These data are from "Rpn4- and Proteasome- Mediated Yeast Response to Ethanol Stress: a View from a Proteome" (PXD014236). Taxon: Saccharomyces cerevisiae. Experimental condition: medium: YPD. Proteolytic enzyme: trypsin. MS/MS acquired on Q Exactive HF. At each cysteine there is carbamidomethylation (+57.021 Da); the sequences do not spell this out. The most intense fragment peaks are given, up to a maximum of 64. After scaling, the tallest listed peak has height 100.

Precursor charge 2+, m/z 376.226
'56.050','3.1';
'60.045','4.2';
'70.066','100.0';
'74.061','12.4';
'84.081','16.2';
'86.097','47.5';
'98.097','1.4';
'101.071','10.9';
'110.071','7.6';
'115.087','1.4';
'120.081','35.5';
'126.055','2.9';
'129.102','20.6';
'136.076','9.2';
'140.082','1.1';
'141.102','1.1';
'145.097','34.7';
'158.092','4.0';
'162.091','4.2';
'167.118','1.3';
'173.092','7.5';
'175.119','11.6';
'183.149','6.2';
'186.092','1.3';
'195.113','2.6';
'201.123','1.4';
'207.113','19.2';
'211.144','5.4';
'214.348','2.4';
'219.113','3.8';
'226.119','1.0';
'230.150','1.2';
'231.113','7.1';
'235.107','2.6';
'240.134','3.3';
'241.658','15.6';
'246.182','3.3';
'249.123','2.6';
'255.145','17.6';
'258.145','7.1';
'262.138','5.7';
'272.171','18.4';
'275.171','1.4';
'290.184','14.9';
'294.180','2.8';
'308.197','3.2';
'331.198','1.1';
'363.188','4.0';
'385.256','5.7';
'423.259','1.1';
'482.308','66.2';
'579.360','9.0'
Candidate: TAPPLPR - 0.98
Mods: none
Chemical formula: C34H58N10O9
Cleavages seen: 5 of 6
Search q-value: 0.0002
Cleavage: one end was not made by the enzyme
Residues whose order the peaks leave open: T1-A2
Annotation:
70.066  P immonium
74.061  a(1)
86.097  L/I immonium
145.097  a(2)
158.092  y(1)-NH3
167.118  internal PP-CO
173.092  b(2)
175.119  y(1)
183.149  internal PL-CO
195.113  internal PP
211.144  internal PL
241.658  y(4)^2
255.145  y(2)-NH3
272.171  y(2)
290.184  y(5)^2
308.197  internal PPL
385.256  y(3)
482.308  y(4)
579.360  y(5)